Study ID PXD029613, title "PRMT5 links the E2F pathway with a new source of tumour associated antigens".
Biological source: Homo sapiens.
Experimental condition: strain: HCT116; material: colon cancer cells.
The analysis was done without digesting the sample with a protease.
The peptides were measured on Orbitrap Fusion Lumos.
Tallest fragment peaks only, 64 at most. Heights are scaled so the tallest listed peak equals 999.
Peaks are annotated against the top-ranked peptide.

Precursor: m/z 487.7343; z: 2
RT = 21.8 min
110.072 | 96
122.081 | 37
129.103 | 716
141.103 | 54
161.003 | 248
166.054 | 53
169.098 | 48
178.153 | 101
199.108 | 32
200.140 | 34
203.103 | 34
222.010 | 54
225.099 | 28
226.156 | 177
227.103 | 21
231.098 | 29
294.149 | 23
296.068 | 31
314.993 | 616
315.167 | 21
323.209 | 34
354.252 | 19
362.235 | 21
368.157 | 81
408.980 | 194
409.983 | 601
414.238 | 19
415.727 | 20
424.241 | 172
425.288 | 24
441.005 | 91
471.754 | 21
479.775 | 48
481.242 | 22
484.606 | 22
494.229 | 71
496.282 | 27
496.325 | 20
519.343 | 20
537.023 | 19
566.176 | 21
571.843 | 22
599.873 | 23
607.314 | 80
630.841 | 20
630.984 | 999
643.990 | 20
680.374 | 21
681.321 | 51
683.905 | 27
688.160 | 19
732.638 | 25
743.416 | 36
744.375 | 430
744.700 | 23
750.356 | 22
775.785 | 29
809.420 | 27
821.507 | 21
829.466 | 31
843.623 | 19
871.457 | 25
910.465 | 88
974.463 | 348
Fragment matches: immonium H = 110.072 | y1 = 166.054 | a2 = 203.103 | b2 = 231.098 | y2 = 294.149 | b3 = 368.157 | b4 = 481.242 | y4 = 494.229 | y5 = 607.314 | y6-64 = 680.374 | b6 = 681.321 | y6 = 744.375 | b7 = 809.420 | precursor = 974.463
Possible sequences:
1. TEHLAEKM[+15.9949]	0.99
Mods: oxidation on M8
Molecular formula: C40H67N11O15S
Monoisotopic mass: 973.4539 Da
Mass error: +0.2 ppm
Intensity explained: 21%
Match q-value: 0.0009
From protein: Centrosomal protein of 170 kDa protein B (CEP170B, Q9Y4F5)
Taxon: Homo sapiens
Residues the ladder does not order: T1-E2, A5-E6